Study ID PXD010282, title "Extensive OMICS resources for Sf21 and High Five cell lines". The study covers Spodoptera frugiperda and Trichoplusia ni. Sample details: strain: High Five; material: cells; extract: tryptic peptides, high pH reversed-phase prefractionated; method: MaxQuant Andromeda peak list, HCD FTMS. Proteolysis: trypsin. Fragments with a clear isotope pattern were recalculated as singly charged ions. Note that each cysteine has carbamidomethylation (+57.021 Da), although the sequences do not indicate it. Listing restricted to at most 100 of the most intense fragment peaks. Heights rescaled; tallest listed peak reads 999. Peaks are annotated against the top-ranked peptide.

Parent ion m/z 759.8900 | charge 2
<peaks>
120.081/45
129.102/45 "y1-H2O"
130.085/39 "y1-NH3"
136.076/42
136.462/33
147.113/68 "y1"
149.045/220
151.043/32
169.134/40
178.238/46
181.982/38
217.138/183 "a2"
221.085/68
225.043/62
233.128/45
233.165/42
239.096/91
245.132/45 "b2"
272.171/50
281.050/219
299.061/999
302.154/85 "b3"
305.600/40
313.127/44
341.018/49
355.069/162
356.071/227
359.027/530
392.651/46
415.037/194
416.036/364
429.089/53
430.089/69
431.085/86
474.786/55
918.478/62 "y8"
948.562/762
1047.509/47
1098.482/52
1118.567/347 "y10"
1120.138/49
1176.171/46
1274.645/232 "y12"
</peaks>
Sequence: IMGVAEAETIDELK (high)
Theoretical neutral mass: 1517.7647 Da | Precursor error: +0.5 ppm | Share of listed intensity explained: 18% | Bond coverage: 5 of 13 | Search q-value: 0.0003 | Protein match: Thioredoxin domain-containing protein 5 homolog (LOC113496860, A0A7E5VUL8) | Position in protein: 233-246 | Species: Trichoplusia ni | Observed mass: 1517.765 Da